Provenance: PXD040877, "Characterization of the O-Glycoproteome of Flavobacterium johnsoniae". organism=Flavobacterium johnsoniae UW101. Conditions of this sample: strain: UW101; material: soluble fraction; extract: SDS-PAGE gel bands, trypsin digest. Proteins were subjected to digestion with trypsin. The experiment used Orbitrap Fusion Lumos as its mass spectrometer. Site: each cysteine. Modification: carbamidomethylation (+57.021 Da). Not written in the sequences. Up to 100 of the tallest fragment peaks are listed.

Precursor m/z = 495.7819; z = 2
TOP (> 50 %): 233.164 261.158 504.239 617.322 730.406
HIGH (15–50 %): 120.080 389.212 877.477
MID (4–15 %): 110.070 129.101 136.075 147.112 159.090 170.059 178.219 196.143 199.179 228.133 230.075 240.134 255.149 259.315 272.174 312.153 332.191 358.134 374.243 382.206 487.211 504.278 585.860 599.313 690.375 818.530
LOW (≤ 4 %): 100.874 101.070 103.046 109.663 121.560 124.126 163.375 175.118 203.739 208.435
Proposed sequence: IFIIN[Deamidated]GGQK
Conf.: 0.99
PTMs: deamidation on N5
Calculated monoisotopic mass: 989.5546 Da
Precursor mass error: -5.4 ppm
Explained intensity: 77%
Backbone bonds with an ion: 7 of 8
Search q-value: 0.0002
Protein: NAD(P)H dehydrogenase (Quinone) (Fjoh_4617, A5FB00)
Protein's organism: Flavobacterium johnsoniae
Observed mass: 989.549 Da
Order not shown by the fragments: G7-Q8
What each peak is:
- immonium Q, 101.070
- immonium F, 120.080
- y1-H2O, 129.101
- y1, 147.112
- internal N[Deamidated]GG, 230.075
- a2, 233.164
- b2, 261.158
- y3, 332.191
- internal N[Deamidated]GGQ, 358.134
- b3, 374.243
- y4, 389.212
- y5-NH3, 487.211
- y5, 504.239
- y6, 617.322
- y7, 730.406
- y8, 877.477